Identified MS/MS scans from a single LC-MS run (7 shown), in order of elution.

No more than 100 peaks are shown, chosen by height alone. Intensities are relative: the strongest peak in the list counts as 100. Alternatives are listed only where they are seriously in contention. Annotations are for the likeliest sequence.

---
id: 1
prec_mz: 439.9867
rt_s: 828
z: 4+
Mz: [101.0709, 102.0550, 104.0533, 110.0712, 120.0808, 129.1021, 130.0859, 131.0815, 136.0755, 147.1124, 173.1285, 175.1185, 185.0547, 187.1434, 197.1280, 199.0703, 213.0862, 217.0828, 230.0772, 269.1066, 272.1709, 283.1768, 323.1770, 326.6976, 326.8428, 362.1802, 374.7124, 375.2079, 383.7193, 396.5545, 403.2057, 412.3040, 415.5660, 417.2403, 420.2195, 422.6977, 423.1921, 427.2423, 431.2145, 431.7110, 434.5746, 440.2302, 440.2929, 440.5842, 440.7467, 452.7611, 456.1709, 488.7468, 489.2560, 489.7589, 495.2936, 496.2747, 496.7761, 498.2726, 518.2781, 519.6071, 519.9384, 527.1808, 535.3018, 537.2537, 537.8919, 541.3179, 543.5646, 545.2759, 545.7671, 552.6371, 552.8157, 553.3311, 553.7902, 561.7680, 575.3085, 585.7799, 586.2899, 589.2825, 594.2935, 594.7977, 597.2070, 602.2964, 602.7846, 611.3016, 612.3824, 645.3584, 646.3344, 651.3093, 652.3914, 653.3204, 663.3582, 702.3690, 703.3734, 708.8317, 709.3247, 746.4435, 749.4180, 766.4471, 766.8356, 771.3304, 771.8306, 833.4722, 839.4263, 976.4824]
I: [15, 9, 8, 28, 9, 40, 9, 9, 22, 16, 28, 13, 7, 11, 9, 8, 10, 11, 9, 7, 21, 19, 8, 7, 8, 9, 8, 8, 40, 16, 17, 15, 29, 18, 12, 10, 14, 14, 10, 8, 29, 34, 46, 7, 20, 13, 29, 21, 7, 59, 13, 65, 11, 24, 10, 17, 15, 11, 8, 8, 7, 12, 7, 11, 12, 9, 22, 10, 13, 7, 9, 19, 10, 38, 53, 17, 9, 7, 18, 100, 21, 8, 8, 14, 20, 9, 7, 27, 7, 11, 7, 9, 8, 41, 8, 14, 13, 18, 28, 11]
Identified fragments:
- E immonium, 102.06
- F immonium, 120.08
- y1-H2O, 129.10
- y1-NH3, 130.09
- Y immonium, 136.08
- y1, 147.11
- a2, 173.13
- y4, 495.29
- y13^3, 519.61
- y13^3 13C, 519.94
- y14^3, 552.64
Match: TVGRDEKTDFLYKGK
Conf.: very likely, 90%
Chemical formula: C78H125N21O25
Probably mixed in: INDDNPNHHLWNNR/4 at m/z 440.46, with y1 175.12, y3 403.21, y4 589.28, y5 702.37, y6 839.43, y7 976.48

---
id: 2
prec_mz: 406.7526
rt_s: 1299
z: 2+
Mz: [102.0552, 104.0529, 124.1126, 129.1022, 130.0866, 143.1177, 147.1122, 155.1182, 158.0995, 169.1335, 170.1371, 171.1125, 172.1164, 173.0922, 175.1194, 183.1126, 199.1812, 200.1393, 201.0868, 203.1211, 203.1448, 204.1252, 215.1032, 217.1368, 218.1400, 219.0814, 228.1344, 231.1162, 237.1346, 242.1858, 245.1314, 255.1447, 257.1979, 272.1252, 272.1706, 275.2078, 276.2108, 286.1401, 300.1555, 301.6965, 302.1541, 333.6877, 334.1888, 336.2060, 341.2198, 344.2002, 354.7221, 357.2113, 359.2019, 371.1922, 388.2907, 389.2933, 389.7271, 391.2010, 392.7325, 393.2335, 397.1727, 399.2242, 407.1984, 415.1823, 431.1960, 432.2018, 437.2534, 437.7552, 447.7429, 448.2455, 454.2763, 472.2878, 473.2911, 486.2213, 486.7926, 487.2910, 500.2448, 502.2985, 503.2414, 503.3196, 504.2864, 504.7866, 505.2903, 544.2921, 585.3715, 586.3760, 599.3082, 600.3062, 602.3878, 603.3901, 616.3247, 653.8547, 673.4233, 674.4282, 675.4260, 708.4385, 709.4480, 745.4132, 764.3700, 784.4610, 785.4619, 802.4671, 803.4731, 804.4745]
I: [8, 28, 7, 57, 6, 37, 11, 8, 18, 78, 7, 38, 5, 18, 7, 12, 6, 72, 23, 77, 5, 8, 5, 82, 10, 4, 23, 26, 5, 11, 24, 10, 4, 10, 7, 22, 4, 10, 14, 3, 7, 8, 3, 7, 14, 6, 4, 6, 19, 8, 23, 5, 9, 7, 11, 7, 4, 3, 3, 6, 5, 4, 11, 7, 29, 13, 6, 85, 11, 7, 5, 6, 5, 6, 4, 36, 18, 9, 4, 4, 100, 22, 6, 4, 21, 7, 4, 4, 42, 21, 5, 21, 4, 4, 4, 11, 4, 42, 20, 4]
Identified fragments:
- y1, 175.12
- a2, 200.14
- b2, 228.13
- y2-NH3, 255.14
- y2, 272.17
- b3, 341.22
- y3, 359.20
- y4-H2O, 454.28
- y4, 472.29
- y4 13C, 473.29
- y5, 585.37
- y5 13C, 586.38
Match: NLILSPR
Conf.: near certain, 98%
Chemical formula: C36H65N11O10

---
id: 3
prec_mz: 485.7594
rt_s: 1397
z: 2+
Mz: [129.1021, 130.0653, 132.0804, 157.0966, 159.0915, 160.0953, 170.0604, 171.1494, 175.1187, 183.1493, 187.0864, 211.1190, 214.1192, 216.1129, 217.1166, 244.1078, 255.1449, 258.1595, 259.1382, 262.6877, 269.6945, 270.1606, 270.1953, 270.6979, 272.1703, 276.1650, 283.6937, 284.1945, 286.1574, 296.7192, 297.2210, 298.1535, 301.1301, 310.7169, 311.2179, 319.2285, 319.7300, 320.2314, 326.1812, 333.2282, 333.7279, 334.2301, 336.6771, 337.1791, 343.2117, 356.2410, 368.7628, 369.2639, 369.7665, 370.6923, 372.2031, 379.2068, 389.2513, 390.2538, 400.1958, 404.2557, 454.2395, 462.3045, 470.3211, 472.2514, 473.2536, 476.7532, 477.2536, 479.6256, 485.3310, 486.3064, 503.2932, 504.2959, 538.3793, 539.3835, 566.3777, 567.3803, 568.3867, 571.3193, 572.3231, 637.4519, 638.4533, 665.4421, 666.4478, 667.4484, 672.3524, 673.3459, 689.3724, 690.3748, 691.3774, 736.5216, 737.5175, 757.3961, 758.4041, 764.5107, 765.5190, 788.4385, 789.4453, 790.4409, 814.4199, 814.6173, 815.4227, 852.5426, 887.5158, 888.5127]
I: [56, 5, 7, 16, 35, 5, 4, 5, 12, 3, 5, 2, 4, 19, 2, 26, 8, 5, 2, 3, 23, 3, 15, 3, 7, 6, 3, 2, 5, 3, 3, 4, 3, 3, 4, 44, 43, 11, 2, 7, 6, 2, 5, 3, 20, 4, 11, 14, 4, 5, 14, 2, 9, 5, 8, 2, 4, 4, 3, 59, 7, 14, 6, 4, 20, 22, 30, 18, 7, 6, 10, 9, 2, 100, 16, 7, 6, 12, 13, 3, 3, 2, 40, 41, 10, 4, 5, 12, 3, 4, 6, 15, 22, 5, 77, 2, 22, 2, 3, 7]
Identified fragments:
- a2, 129.10
- b2, 157.10
- W immonium, 159.09
- W immonium 13C, 160.10
- y1, 175.12
- b3, 214.12
- GW-CO internal, 216.11
- GW-CO internal 13C, 217.12
- GW internal, 244.11
- y2-NH3, 255.14
- WV-CO internal, 258.16
- y2, 272.17
- WV internal, 286.16
- y3-NH3, 326.18
- y3, 343.21
- y6-NH3^2, 370.69
- a4, 372.20
- y6^2, 379.21
- b4, 400.20
- y4-H2O, 454.24
- y4, 472.25
- y4 13C, 473.25
- parent-H2O^2, 476.75
- parent-H2O^2 13C, 477.25
- y5, 571.32
- y5 13C, 572.32
- y6, 757.40
- y6 13C, 758.40
- y7, 814.42
- y7 13C, 815.42
Match: GVGWVEAPR
Conf.: near certain, 99%
Chemical formula: C44H67N13O12
Probably mixed in: ARKPIVVWNITR/3 at m/z 484.97, with y2 276.17, b3 356.24, y3 389.25, y4 503.29, b5 566.38, b6 665.44, y5 689.37, b7 764.51, y6 788.44

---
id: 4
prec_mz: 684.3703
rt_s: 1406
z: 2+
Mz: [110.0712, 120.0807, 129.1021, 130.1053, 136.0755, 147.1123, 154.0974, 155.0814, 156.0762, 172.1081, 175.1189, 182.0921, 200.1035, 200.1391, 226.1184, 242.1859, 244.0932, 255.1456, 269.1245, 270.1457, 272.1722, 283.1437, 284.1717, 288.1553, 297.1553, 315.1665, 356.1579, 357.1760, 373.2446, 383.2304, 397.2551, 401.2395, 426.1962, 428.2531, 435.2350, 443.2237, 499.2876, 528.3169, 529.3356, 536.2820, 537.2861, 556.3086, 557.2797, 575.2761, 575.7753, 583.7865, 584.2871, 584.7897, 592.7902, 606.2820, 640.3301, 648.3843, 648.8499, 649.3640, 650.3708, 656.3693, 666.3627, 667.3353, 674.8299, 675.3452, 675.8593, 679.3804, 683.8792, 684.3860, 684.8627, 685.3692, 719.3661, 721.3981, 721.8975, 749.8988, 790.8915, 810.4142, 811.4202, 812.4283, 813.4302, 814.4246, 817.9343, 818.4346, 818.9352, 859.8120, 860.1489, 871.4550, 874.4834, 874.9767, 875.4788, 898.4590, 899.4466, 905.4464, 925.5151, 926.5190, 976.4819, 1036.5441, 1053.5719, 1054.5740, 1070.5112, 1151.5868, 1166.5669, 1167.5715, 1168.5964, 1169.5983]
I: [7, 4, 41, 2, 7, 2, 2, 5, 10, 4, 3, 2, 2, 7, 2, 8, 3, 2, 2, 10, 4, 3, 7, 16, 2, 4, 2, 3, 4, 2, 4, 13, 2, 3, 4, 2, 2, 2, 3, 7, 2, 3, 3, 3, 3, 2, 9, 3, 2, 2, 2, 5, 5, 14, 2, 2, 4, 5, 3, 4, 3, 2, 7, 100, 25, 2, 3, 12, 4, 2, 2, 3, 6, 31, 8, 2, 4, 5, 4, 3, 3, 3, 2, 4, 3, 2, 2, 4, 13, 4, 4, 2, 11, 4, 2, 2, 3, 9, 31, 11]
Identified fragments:
- Y immonium, 136.08
- y1, 175.12
- b2, 200.14
- y2-NH3, 255.15
- b5-NH3^2, 270.15
- y2, 272.17
- b3-H2O, 297.16
- b3, 315.17
- DQL internal, 357.18
- b4-NH3, 426.20
- y3, 435.24
- b4, 443.22
- a5, 528.32
- y4, 536.28
- y4 13C, 537.29
- b5, 556.31
- y10^2, 648.85
- y5, 649.36
- y5 13C, 650.37
- parent-NH3^2, 675.86
- b6, 719.37
- y6, 812.43
- y6 13C, 813.43
- y7, 925.52
- y7 13C, 926.52
- y8-NH3, 1036.54
- y8, 1053.57
- y8 13C, 1054.57
- y9, 1168.60
- y9 13C, 1169.60
Match: AKDQLYLTYPR
Conf.: near certain, 99%
Chemical formula: C63H98N16O18

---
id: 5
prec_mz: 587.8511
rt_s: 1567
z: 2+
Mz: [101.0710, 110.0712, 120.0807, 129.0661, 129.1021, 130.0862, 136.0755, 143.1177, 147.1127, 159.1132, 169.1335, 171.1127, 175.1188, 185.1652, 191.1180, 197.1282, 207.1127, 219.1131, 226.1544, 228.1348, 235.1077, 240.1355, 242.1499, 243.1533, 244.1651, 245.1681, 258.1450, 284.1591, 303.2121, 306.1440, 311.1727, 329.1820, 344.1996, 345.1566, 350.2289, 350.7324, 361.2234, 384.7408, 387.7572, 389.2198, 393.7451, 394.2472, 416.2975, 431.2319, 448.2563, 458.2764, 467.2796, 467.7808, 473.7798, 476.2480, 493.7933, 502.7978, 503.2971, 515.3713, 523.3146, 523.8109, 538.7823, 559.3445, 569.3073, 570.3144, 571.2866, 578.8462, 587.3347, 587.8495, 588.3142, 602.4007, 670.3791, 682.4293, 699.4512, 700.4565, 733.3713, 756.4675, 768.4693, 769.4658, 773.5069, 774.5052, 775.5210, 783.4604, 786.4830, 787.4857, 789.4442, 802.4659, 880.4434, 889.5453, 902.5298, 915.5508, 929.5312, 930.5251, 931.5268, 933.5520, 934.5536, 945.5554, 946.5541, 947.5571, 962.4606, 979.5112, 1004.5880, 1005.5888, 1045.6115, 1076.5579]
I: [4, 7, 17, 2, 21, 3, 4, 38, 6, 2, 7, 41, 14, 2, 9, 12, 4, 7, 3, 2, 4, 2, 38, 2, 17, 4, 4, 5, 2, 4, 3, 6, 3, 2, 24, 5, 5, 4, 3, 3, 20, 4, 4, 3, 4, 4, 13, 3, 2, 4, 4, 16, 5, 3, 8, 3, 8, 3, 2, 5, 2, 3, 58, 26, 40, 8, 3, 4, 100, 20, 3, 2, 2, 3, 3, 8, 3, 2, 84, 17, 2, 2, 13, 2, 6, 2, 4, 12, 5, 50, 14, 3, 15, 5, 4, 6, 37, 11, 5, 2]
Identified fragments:
- F immonium, 120.08
- a2, 143.12
- b2, 171.11
- y1, 175.12
- AF-CO internal, 191.12
- FS-CO internal, 207.11
- AF internal, 219.11
- FS internal, 235.11
- b3, 242.15
- b3 13C, 243.15
- PSV internal, 284.16
- y2, 303.21
- AFS internal, 306.14
- y6^2, 350.23
- y6^2 13C, 350.73
- a4, 361.22
- y7-H2O^2, 384.74
- b4, 389.22
- y7^2, 393.75
- y7^2 13C, 394.25
- y3, 416.30
- a5, 448.26
- y8-H2O^2, 458.28
- y8^2, 467.28
- y8^2 13C, 467.78
- b5, 476.25
- y9-H2O^2, 493.79
- y9^2, 502.80
- y9^2 13C, 503.30
- y4, 515.37
- y10^2, 559.34
- parent-H2O^2, 578.85
- parent^2, 587.85
- y5, 602.40
- y6-NH3, 682.43
- y6, 699.45
- y6 13C, 700.46
- y7-H2O, 768.47
- y7, 786.48
- y7 13C, 787.49
- y8, 933.55
- y8 13C, 934.55
- y9, 1004.59
- y9 13C, 1005.59
Match: GLAFSPSVLKR
Conf.: near certain, 99%
Chemical formula: C54H91N15O14

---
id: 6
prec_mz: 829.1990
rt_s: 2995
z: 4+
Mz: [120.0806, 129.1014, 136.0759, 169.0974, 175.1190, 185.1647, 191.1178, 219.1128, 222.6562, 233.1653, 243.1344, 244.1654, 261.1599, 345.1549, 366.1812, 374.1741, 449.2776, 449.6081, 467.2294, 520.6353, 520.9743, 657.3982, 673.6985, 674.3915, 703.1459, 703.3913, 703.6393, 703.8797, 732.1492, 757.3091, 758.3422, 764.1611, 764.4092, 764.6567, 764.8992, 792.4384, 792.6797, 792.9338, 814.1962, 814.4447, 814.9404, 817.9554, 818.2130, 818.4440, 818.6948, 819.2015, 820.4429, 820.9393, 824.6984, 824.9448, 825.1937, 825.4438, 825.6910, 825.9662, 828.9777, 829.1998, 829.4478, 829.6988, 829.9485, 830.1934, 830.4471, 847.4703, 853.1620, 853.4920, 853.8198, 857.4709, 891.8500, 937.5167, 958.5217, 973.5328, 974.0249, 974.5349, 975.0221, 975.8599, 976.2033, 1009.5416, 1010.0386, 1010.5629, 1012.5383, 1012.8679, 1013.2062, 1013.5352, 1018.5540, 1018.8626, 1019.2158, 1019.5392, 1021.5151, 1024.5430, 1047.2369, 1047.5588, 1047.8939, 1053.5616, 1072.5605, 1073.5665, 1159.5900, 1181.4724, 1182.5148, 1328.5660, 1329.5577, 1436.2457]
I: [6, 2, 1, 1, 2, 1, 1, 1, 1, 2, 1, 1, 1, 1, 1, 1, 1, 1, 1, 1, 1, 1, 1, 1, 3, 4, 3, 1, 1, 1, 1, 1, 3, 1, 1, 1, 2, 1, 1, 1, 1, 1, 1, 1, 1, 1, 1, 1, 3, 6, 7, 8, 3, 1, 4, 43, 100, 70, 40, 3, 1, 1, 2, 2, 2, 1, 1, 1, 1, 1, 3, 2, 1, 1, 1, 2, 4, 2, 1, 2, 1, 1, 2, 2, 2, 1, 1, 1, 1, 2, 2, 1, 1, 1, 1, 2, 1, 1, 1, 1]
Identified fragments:
- F immonium, 120.08
- y1, 175.12
- y3^2, 222.66
- a2, 233.17
- b2, 261.16
- y11^3, 449.28
- y11^3 13C, 449.61
- y13^3, 520.64
- y13^3 13C, 520.97
- y5, 674.39
- b6, 757.31
- y26^4, 764.16
- b14^2, 820.44
- b14^2 13C, 820.94
- parent-H2O^4, 824.70
- parent-NH3^4, 824.94
- parent-NH3^4 13C, 825.19
- parent-NH3^4 13C2, 825.44
- parent-NH3^4 13C3, 825.69
- parent^4, 829.20
- parent^4 13C, 829.45
- parent^4 13C2, 829.70
- parent^4 13C3, 829.95
- y22^3, 853.16
- y22^3 13C, 853.49
- y22^3 13C2, 853.82
- y16^2, 958.52
- y26^3, 1018.55
- b27^3, 1047.24
Match: FLEDHDVRSVLSQLDVDRVLGFVTEIRR
Conf.: very likely, 90%
Chemical formula: C146H237N43O45

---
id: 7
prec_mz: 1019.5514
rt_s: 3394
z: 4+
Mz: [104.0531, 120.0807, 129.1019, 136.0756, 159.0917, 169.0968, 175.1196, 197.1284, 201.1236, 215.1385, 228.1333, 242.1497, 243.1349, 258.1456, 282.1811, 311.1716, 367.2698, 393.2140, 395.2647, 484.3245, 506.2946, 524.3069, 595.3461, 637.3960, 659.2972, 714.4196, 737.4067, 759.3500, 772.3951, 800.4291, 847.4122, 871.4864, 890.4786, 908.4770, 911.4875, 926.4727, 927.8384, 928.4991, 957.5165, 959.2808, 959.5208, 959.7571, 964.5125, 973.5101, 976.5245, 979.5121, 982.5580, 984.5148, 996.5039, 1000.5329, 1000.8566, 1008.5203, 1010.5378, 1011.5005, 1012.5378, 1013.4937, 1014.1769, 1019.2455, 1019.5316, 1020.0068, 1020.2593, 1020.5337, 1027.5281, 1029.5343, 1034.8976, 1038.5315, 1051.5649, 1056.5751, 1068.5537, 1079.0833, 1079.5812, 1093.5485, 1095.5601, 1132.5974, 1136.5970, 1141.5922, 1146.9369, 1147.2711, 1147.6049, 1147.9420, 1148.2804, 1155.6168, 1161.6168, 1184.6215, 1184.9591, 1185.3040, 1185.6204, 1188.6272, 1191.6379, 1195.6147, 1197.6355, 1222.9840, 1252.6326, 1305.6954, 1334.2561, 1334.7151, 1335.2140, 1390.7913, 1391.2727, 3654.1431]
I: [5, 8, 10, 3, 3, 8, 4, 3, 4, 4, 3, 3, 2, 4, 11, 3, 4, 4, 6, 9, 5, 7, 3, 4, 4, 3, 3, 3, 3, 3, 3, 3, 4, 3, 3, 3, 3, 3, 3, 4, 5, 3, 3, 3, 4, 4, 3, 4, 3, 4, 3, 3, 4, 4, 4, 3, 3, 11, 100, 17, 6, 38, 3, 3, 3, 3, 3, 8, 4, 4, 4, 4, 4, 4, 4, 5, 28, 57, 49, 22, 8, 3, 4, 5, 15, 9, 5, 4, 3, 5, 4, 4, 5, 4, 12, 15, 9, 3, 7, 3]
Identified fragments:
- M immonium, 104.05
- F immonium, 120.08
- y1, 175.12
- a2, 215.14
- b2, 243.13
- LPA internal, 282.18
- b4-H2O, 393.21
- LPAL internal, 395.26
- b5-H2O, 506.29
- b5, 524.31
- b6, 637.40
- PEVDAF internal, 659.30
- y16^2, 964.51
- y25^3, 976.52
- y27^3, 1038.53
- y18^2, 1079.08
- y18^2 13C, 1079.58
- y30^3, 1146.94
- y30^3 13C, 1147.27
- y30^3 13C2, 1147.60
- y30^3 13C3, 1147.94
- y31^3, 1184.62
- y31^3 13C, 1184.96
- y31^3 13C2, 1185.30
- y22^2, 1305.70
Match: ELPALLPEVDAFIGPDQITKLPEIITQVMDRTIQDR
Conf.: very likely, 90%
Chemical formula: C182H300N46O57S

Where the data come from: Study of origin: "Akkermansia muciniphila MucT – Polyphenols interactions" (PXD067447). This sample is of Akkermansia muciniphila ATCC BAA-835 origin. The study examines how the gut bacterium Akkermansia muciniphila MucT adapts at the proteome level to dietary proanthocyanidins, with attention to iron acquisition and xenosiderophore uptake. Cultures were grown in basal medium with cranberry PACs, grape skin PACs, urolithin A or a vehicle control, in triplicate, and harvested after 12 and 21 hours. Cell pellets lysed by sonication in Tris buffer, proteins reduced, alkylated and trypsin digested; peptides analysed by nanoLC-MS/MS on an nLC1000 with an Orbitrap Exploris 480. Sample details: strain: MucT (ATCC BAA-835); material: cells; medium: basal medium; treatment: vehicle control; time: 21 h. Digestion: trypsin. Precursors were fragmented using HCD; instrument: Orbitrap Exploris 480.